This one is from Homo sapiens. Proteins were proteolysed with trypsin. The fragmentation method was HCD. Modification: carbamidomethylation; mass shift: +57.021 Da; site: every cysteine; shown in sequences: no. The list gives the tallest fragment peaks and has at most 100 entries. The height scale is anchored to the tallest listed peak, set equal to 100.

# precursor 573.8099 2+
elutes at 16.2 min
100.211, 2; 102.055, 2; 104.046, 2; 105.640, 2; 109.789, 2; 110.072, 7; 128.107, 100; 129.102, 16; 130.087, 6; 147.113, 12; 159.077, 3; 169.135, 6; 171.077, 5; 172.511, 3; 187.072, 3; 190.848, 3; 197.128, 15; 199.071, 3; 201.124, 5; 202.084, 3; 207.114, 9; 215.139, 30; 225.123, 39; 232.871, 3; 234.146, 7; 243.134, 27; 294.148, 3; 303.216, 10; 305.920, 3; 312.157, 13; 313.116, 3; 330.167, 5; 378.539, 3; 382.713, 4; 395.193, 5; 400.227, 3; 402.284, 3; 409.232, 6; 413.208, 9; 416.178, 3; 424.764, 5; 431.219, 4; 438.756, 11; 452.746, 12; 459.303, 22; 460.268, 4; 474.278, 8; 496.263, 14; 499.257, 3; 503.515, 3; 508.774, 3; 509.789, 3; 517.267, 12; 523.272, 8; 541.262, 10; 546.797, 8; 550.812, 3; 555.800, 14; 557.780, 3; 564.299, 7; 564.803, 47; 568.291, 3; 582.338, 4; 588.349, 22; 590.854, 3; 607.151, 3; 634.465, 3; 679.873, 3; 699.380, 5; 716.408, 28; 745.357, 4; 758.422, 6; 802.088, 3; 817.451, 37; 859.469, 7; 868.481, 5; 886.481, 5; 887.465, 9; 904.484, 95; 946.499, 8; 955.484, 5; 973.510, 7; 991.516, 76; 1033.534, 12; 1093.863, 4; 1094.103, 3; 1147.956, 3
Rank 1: [Acetyl]-LSSTQEGVRK (high, 99%)
PTMs: acetylation on the N-terminus | Calculated monoisotopic mass: 1145.6041 Da | Error: +1.0 ppm | Cleavages seen: 9 of 9 | Taxon: Homo sapiens | Stretches of unproven order: none
Fragment ions: a1 = 128.107 | y8 = 904.484 | y9 = 991.516 | prec-H2O 2+ = 564.803 | b2-H2O = 225.123 | y7 = 817.451 | a2 = 215.139 | y6 = 716.408 | b2 = 243.134 | y4 = 459.303 | y5 = 588.349 | y1-H2O = 129.102 | y9 2+ = 496.263 | b3-H2O = 312.157 | y8 2+ = 452.746 | y1 = 147.113 | y2 = 303.216 | b5-H2O = 541.262 | b4-H2O = 413.208 | y8-NH3 = 887.465 | y9-H2O = 973.510 | y7 2+ = 409.232 | y1-NH3 = 130.087 | y8-H2O = 886.481 | b3 = 330.167 | y6-NH3 = 699.380 | b4 = 431.219 | y7-H2O 2+ = 400.227 | int EG = 187.072 | y3 = 402.284 | int TQEG = 416.178 | int EG-CO = 159.077 | imm(E) = 102.055